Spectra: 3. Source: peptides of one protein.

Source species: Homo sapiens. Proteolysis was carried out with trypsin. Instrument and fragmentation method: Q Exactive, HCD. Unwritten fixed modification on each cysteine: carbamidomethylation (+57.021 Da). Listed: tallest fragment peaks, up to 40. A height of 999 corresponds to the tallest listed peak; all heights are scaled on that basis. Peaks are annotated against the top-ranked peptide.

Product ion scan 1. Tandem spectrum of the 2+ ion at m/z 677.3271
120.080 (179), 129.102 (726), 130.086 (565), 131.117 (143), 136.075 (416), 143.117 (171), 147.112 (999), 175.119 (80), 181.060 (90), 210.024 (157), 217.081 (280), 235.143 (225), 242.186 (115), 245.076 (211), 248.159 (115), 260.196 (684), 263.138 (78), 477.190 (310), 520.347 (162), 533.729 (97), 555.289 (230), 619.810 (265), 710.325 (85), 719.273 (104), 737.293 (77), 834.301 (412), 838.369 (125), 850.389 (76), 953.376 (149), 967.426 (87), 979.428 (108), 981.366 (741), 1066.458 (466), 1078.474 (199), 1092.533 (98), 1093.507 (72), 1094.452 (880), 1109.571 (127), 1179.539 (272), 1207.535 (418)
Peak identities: 120.08: imm F, 129.10: y1-H2O, 130.09: y1-NH3, 147.11: y1, 217.08: a2, 242.19: y2-H2O, 245.08: b2, 260.20: y2, 520.35: y4, 555.29: y9²⁺, 619.81: y10²⁺, 719.27: b6, 834.30: b7, 953.38: a8, 981.37: b8, 1066.46: a9, 1094.45: b9, 1109.57: y9, 1179.54: a10, 1207.54: b10
ID: DEGTCRDFILK (confident)

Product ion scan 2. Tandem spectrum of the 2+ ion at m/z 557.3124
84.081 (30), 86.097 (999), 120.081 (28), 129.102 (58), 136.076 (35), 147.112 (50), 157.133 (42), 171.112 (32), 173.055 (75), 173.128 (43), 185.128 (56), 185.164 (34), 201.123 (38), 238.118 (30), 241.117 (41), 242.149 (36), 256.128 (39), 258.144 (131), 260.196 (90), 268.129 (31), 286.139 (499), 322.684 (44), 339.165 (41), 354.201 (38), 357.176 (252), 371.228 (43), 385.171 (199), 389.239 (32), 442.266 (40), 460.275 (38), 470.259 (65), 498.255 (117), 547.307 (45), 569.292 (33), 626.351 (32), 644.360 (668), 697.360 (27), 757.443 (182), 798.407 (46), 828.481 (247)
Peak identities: 84.08: imm K-NH3, 86.10: imm L/I, 129.10: y1-H2O, 147.11: y1, 157.13: internal LA-CO, 171.11: internal GL, 173.06: b2, 185.13: internal LA, 238.12: internal PSA-H2O, 242.15: internal GLA, 256.13: internal PSA, 258.14: a3, 260.20: y2, 268.13: b3-H2O, 286.14: b3, 322.68: y6²⁺, 339.17: b4-H2O, 357.18: b4, 371.23: y3-H2O, 385.17: internal PSAE, 389.24: y3, 442.27: y4-H2O, 460.28: y4, 470.26: b5, 498.26: internal PSAEL, 547.31: y5, 626.35: y6-H2O, 644.36: y6, 757.44: y7, 828.48: y8
ID: DGLALPSAELK (confident)

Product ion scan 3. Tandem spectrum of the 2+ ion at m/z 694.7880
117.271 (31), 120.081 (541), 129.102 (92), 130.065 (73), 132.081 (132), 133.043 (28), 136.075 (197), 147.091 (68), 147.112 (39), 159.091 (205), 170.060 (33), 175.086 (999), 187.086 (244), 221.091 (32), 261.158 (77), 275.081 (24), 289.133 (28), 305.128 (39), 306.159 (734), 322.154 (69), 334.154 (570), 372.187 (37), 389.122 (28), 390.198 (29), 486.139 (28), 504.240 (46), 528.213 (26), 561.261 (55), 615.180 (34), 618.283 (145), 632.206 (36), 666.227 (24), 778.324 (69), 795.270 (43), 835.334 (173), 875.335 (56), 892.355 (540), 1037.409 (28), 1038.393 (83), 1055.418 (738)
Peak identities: 120.08: imm F, 129.10: y1-H2O, 133.04: imm C(cam), 136.08: imm Y, 147.11: y1, 159.09: imm W, 221.09: internal YG, 261.16: y2, 275.08: internal GGC, 306.16: a2, 334.15: b2, 372.19: y3-H2O, 389.12: internal CGGN, 390.20: y3, 504.24: y4, 528.21: y10²⁺, 561.26: y5, 618.28: y6, 835.33: y8, 875.34: y9-NH3, 892.36: y9, 1037.41: y10-H2O, 1038.39: y10-NH3, 1055.42: y10
ID: FWYGGCGGNENK (confident)

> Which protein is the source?
Collagen alpha-3(VI) chain (COL6A3, P12111).